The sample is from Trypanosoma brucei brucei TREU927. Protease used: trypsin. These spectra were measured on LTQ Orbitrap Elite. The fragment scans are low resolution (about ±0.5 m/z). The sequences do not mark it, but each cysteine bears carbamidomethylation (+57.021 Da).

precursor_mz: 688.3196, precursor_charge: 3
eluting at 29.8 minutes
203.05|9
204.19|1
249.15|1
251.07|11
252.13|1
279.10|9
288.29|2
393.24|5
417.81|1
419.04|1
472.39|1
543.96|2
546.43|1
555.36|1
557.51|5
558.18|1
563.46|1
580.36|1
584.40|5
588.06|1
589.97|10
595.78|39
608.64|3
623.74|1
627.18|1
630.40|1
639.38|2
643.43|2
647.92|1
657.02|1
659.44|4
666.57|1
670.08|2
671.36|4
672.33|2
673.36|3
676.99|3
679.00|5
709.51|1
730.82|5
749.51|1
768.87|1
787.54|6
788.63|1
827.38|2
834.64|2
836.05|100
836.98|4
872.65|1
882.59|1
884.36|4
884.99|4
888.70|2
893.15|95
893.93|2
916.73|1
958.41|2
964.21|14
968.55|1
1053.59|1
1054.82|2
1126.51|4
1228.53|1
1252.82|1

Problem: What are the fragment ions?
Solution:
y5: 659.44
y9++: 543.96
y10++ +E: 608.64
y12++ +DE: 730.82
y14++ +PN: 836.05
y15++ +N: 893.15
y15+++: 595.78
y16++ +M: 958.41
b2 +FM: 279.10
b3 +N: 393.24
b15++: 888.70
y15-H2O+++: 589.97
a2: 251.07

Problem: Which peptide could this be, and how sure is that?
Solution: {"FMNPNDEENNAKLEELR": "99%"}

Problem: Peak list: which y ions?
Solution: y5, y9, y10, y12, y14, y15 and y16.